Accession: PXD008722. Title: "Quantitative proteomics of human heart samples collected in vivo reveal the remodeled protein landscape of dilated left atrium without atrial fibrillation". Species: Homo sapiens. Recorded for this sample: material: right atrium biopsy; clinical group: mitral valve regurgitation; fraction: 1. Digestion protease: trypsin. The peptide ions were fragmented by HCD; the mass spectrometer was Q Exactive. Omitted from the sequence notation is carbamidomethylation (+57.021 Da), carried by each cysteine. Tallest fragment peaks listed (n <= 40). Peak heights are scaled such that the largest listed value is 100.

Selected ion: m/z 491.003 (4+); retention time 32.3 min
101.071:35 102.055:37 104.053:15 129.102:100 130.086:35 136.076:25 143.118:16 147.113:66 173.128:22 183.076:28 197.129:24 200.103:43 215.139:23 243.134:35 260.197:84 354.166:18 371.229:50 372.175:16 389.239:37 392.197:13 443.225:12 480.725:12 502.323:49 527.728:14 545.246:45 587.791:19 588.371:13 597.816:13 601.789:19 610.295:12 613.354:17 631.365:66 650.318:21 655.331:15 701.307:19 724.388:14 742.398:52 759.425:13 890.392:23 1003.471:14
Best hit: AQKDEEKMEIQEIQ[+0.9840]LK
Posterior probability: 99%
Modified residues: deamidation on Q14; Explained intensity: 78%; Cleavages seen: 11 of 15; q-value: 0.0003
Annotated peaks:
  101.071 Imm-Q
  102.055 Imm-E
  104.053 Imm-M
  129.102 y1-H2O
  130.086 y1-NH3
  147.113 y1
  183.076 b2-NH3
  200.103 b2
  215.139 internal EI-CO
  243.134 internal EI
  260.197 y2
  354.166 internal EIQ[+0.9840]-H2O
  371.229 y3-H2O
  372.175 internal EIQ[+0.9840]
  389.239 y3
  443.225 b4
  480.725 b8++
  502.323 y4
  545.246 b9++
  601.789 b10++
  613.354 y5-H2O
  631.365 y5
  701.307 b6
  742.398 y6-NH3
  759.425 y6